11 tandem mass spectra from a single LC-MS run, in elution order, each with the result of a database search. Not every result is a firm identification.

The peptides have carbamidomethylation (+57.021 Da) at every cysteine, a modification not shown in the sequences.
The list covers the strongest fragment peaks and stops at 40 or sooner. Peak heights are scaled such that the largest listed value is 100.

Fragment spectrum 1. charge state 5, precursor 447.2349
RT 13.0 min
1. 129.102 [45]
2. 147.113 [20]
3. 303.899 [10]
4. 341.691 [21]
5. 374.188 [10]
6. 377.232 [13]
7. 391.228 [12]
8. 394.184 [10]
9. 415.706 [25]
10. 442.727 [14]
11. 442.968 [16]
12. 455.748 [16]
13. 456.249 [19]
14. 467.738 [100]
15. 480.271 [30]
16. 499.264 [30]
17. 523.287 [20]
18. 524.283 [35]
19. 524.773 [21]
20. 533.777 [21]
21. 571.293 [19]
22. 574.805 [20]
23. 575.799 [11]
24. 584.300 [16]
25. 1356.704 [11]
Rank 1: RKPYHVESSTLSNRNQSTK
Estimated confidence: strong
Chemical formula: C93H154N32O32
Backbone bonds with an ion: 8 of 18
Neutral mass: 2231.138 Da
Fragment matches: y1 = 147.113; y8²⁺ = 467.738; y9²⁺ = 524.283; y10²⁺ = 574.805; b5²⁺ = 341.691; b6²⁺ = 391.228; b7²⁺ = 455.748; b8²⁺ = 499.264; y1-H2O = 129.102; y7-NH3²⁺ = 415.706; b9-H2O²⁺ = 533.777; b10-H2O²⁺ = 584.300

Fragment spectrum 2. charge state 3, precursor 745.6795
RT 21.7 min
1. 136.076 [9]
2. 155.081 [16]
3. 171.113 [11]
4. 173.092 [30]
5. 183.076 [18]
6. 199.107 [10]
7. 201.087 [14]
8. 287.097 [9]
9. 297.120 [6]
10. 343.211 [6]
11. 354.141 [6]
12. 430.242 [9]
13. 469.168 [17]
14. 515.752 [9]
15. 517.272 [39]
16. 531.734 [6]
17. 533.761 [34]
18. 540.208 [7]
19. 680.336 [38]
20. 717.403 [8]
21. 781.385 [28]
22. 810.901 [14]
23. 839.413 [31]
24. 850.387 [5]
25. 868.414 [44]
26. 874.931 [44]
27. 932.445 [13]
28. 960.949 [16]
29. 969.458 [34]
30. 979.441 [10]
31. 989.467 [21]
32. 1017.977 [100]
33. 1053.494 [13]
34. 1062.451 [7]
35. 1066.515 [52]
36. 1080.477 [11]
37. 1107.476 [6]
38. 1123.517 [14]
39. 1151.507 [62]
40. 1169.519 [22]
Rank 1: EAGGGDAGPRETAPTSTYSSPAR
Estimated confidence: very strong
Chemical formula: C91H143N29O37
Backbone bonds with an ion: 16 of 22
Neutral mass: 2234.017 Da
Fragment matches: y3 = 343.211; y4 = 430.242; y5 = 517.272; y6 = 680.336; y7 = 781.385; y8 = 868.414; y9 = 969.458; y10 = 1066.515; y10²⁺ = 533.761; y15²⁺ = 810.901; y16²⁺ = 839.413; y17²⁺ = 874.931; y18²⁺ = 932.445; y19²⁺ = 960.949; y20²⁺ = 989.467; y21²⁺ = 1017.977; y22²⁺ = 1053.494; b2 = 201.087; b13 = 1169.519; b2-H2O = 183.076; b4-H2O = 297.120; b5-H2O = 354.141; b6-H2O = 469.168; b7-H2O = 540.208; b10-H2O = 850.387; b12-H2O = 1080.477; b13-H2O = 1151.507; a2 = 173.092; internal GP = 155.081; internal PT-CO = 171.113; internal PT = 199.107; internal GGGD = 287.097; immonium Y = 136.076

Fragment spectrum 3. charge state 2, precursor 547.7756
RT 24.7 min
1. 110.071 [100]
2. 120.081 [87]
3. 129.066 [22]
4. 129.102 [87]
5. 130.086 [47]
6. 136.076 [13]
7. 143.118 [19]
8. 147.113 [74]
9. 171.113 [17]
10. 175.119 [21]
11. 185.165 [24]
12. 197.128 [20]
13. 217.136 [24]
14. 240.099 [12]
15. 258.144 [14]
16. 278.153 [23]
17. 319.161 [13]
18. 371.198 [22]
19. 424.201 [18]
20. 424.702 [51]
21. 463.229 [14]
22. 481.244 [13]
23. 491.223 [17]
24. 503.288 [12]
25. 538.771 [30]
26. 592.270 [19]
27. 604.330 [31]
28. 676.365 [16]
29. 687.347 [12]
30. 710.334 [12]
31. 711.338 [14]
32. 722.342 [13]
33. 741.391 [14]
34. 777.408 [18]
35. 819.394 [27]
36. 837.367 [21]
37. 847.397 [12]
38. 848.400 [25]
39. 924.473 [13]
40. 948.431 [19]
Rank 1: (pyro)-QIEHTLNEK
Estimated confidence: very strong
Chemical formula: C47H75N13O17
Backbone bonds with an ion: 5 of 8
Neutral mass: 1093.537 Da
Fragment matches: y1 = 147.113; y4 = 503.288; y5 = 604.330; y6 = 741.391; y6²⁺ = 371.198; b4 = 491.223; b5 = 592.270; b7 = 819.394; b8 = 948.431; y1-H2O = 129.102; y1-NH3 = 130.086; y2-H2O = 258.144; b6-H2O = 687.347; a2 = 197.128; a4 = 463.229; p-H2O²⁺ = 538.771; immonium H = 110.071

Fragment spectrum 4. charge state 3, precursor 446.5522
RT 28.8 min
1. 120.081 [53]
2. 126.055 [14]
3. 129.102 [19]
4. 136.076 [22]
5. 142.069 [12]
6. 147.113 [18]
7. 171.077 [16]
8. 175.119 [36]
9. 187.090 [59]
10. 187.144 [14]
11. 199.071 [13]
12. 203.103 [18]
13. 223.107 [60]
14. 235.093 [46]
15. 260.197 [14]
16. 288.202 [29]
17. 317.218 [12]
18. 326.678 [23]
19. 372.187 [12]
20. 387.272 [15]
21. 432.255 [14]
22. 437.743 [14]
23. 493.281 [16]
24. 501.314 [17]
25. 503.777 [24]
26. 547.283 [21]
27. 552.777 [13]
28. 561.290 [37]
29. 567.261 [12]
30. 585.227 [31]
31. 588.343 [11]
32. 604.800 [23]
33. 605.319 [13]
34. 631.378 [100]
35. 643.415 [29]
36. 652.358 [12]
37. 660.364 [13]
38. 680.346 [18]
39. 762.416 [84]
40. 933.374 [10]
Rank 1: ESDDRFSNVIR
Estimated confidence: very strong
Chemical formula: C55H88N18O21
Backbone bonds with an ion: 8 of 10
Neutral mass: 1336.635 Da
Fragment matches: y1 = 175.119; y2 = 288.202; y3 = 387.272; y4 = 501.314; y5 = 588.343; y8²⁺ = 503.777; y9²⁺ = 561.290; y10²⁺ = 604.800; y7-NH3²⁺ = 437.743; y9-NH3²⁺ = 552.777; b2-H2O = 199.071; b5-H2O = 585.227; b8-H2O = 933.374; immonium F = 120.081

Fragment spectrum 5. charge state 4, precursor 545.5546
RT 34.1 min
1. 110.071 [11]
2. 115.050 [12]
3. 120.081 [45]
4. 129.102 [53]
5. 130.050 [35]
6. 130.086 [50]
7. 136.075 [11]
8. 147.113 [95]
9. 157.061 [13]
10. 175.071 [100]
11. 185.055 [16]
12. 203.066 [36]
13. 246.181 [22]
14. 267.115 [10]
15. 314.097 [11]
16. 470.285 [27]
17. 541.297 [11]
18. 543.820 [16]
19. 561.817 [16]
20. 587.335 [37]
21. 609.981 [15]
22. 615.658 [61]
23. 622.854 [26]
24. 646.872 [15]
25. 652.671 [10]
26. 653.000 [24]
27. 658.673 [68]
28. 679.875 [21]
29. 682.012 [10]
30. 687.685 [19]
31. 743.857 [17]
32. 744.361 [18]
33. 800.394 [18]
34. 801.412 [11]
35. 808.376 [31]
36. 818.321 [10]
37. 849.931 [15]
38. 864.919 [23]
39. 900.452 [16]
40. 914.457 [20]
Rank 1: RDLEIERPILGQNDNRLK
Estimated confidence: weak
Neutral mass: 2178.189 Da
Fragment matches: y1 = 147.113; b9²⁺ = 561.817; b11²⁺ = 646.872; y1-H2O = 129.102; y1-NH3 = 130.086; p-NH3⁴⁺ = 541.297

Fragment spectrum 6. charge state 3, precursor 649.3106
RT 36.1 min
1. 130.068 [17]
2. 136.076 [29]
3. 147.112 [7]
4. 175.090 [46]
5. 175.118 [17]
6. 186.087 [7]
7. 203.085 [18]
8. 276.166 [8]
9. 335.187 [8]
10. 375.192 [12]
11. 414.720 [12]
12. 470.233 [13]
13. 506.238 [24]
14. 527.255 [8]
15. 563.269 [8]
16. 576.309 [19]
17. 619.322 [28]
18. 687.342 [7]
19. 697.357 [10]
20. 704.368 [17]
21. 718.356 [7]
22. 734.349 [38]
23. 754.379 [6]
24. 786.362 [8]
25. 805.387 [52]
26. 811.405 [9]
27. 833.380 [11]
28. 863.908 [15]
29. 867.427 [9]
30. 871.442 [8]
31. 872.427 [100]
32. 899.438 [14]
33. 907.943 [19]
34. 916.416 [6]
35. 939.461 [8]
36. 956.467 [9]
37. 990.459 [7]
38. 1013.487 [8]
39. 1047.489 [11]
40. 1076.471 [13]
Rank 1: MAPSRADGLGGQADLMAER
Estimated confidence: very strong
Chemical formula: C78H132N26O28S2
Backbone bonds with an ion: 12 of 18
Neutral mass: 1944.910 Da
Fragment matches: y1 = 175.118; y3 = 375.192; y4 = 506.238; y5 = 619.322; y6 = 734.349; y7 = 805.387; y9 = 990.459; y10 = 1047.489; y17²⁺ = 872.427; y18²⁺ = 907.943; b2 = 203.085; b8 = 786.362; b9 = 899.438; b10 = 956.467; b11 = 1013.487; y8-NH3 = 916.416; y17-NH3²⁺ = 863.908; a2 = 175.090; a9 = 871.442; internal GQ = 186.087; internal PSRAD = 527.255

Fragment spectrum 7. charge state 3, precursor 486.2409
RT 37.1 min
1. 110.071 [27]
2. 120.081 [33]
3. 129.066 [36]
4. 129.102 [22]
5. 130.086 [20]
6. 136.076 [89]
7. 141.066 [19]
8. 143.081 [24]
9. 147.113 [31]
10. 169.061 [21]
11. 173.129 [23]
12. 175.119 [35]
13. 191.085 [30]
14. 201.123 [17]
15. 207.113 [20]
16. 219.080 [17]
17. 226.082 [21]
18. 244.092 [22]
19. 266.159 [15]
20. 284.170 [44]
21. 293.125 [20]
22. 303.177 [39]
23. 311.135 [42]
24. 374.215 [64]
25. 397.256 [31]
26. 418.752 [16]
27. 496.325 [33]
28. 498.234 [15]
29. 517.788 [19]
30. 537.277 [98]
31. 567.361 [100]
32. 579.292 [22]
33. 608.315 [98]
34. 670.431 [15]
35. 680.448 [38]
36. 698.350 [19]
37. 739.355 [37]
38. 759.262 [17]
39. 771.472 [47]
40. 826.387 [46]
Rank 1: EGSMENEIAVLHK
Estimated confidence: very strong
Chemical formula: C61H101N17O22S
Backbone bonds with an ion: 6 of 12
Neutral mass: 1455.701 Da
Fragment matches: y1 = 147.113; y2 = 284.170; y3 = 397.256; y4 = 496.325; y5 = 567.361; y6 = 680.448; y1-H2O = 129.102; y1-NH3 = 130.086; y2-H2O = 266.159; y9-H2O²⁺ = 517.788; b2-H2O = 169.061; b7-H2O = 759.262; immonium H = 110.071
Further peaks fit a co-eluting peptide: AGAGSATLSMAYAGAR, 3+, precursor 485.57. Ions: b2 = 129.066; y1 = 175.119; y3 = 303.177; y4 = 374.215; y5 = 537.277; y6 = 608.315; y7 = 739.355; y8 = 826.387

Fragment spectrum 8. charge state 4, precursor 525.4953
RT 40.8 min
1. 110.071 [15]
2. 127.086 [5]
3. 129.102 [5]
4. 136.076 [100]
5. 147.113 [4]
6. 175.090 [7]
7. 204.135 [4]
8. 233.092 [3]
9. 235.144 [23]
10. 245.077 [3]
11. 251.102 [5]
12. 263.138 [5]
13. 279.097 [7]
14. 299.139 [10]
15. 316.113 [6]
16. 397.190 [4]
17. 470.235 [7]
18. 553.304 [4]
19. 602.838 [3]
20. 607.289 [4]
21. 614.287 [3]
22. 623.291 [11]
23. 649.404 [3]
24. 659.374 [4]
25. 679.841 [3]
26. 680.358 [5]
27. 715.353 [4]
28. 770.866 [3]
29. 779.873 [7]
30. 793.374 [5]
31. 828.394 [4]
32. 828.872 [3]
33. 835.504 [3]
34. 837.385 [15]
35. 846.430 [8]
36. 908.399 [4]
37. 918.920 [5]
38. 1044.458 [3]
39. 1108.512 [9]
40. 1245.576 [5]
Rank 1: VYYDEAIHSIDWHHEGK
Estimated confidence: very strong
Chemical formula: C96H131N25O29
Backbone bonds with an ion: 12 of 16
Neutral mass: 2097.952 Da
Fragment matches: y1 = 147.113; y2 = 204.135; y4 = 470.235; y5 = 607.289; y6 = 793.374; y6²⁺ = 397.190; y7 = 908.399; y9 = 1108.512; y10 = 1245.576; y10²⁺ = 623.291; y12²⁺ = 715.353; y13²⁺ = 779.873; y14²⁺ = 837.385; y15²⁺ = 918.920; b2 = 263.138; y1-H2O = 129.102; y10-H2O²⁺ = 614.287; y13-H2O²⁺ = 770.866; y14-NH3²⁺ = 828.872; a2 = 235.144; internal DE = 245.077; internal YD-CO = 251.102; internal YD = 279.097; internal DEA = 316.113; immonium H = 110.071; immonium Y = 136.076

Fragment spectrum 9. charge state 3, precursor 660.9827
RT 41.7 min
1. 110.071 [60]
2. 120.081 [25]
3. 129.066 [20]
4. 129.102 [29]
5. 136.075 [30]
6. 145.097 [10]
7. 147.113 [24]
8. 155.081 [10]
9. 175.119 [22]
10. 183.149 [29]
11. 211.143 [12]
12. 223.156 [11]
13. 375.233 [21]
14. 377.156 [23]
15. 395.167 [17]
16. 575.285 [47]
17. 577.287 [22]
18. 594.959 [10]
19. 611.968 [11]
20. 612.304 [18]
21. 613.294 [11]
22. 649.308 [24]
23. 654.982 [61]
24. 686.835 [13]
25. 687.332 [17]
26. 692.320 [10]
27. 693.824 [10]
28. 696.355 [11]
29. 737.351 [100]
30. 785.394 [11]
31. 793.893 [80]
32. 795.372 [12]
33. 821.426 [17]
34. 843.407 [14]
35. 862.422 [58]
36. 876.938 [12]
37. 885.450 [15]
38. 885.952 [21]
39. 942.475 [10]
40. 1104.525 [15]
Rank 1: EQHLTFTREFDSDSLR
Estimated confidence: very strong
Chemical formula: C85H129N25O30
Backbone bonds with an ion: 8 of 15
Neutral mass: 1979.926 Da
Fragment matches: y1 = 175.119; y3 = 375.233; y5 = 577.287; y6 = 692.320; y10²⁺ = 613.294; y12²⁺ = 737.351; y13²⁺ = 793.893; y14²⁺ = 862.422; y14³⁺ = 575.285; b3 = 395.167; b3-H2O = 377.156; b11-H2O²⁺ = 693.824; p-H2O³⁺ = 654.982; immonium H = 110.071; immonium F = 120.081

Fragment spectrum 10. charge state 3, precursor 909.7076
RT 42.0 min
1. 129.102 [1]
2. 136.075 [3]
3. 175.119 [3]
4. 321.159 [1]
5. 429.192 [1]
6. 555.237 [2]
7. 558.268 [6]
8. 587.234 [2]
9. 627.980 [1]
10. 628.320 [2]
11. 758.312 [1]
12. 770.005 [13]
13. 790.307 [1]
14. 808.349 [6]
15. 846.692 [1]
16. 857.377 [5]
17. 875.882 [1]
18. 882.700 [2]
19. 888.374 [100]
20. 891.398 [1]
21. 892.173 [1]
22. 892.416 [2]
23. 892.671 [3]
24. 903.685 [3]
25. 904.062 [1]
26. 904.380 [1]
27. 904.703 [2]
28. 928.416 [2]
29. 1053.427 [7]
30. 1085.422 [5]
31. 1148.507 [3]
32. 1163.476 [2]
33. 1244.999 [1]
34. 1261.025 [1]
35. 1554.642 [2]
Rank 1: (ac)-M(ox)DDYRYRDNYEGYAPSDGYYR
Estimated confidence: strong
Chemical formula: C119H159N31O42S
Backbone bonds with an ion: 9 of 20
Neutral mass: 2726.101 Da
Fragment matches: y1 = 175.119; y4 = 558.268; y7 = 857.377; y7²⁺ = 429.192; y8 = 928.416; y10 = 1148.507; y13 = 1554.642; y18³⁺ = 770.005; y19³⁺ = 808.349; y20³⁺ = 846.692; b8²⁺ = 587.234; b11²⁺ = 790.307; b17²⁺ = 1085.422; y2-NH3 = 321.159; y15-H2O²⁺ = 904.380; y20-NH3²⁺ = 1261.025; p-CH4SO³⁺ = 888.374; immonium Y = 136.075

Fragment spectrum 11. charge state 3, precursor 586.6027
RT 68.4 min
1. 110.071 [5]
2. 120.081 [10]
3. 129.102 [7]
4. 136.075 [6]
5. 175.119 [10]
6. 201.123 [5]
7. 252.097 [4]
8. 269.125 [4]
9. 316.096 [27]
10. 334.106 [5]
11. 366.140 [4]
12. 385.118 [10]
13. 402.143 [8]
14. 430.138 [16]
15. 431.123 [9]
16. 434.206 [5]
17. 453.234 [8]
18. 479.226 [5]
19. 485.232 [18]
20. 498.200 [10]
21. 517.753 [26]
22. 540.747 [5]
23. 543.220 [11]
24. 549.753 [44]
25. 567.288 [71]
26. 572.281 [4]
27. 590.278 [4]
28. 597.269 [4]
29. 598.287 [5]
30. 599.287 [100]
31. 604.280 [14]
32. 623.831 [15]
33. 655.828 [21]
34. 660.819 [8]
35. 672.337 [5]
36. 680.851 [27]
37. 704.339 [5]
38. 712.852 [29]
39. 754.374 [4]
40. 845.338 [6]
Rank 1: EGM(ox)NIVEAM(ox)ERFGSR
Estimated confidence: strong
Chemical formula: C71H116N22O26S2
Backbone bonds with an ion: 6 of 14
Neutral mass: 1756.786 Da
Fragment matches: y1 = 175.119; y8²⁺ = 485.232; y9²⁺ = 549.753; y10²⁺ = 599.287; y11²⁺ = 655.828; y12²⁺ = 712.852; b3 = 334.106; y8-CH4SO²⁺ = 453.234; y9-CH4SO²⁺ = 517.753; y9-H2O²⁺ = 540.747; y10-CH4SO²⁺ = 567.288; y10-H2O²⁺ = 590.278; y11-CH4SO²⁺ = 623.831; y12-CH4SO²⁺ = 680.851; y12-NH3²⁺ = 704.339; b3-H2O = 316.096; b4-H2O = 430.138; b4-NH3 = 431.123; b5-H2O = 543.220; immonium F = 120.081

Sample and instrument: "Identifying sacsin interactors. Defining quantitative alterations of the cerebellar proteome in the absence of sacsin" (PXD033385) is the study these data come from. Species in the dataset: Homo sapiens and Mus musculus. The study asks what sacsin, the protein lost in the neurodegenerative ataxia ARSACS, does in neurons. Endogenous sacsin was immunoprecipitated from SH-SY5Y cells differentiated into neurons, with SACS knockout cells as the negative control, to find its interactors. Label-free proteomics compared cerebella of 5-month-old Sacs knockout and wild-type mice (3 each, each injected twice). Experimental condition: strain: C57BL/6; material: cerebellum; genotype: wild type; extract: whole tissue lysate (8 M urea); method: Orbitrap Exploris 480. The digesting enzyme was trypsin. Peptides were fragmented with HCD.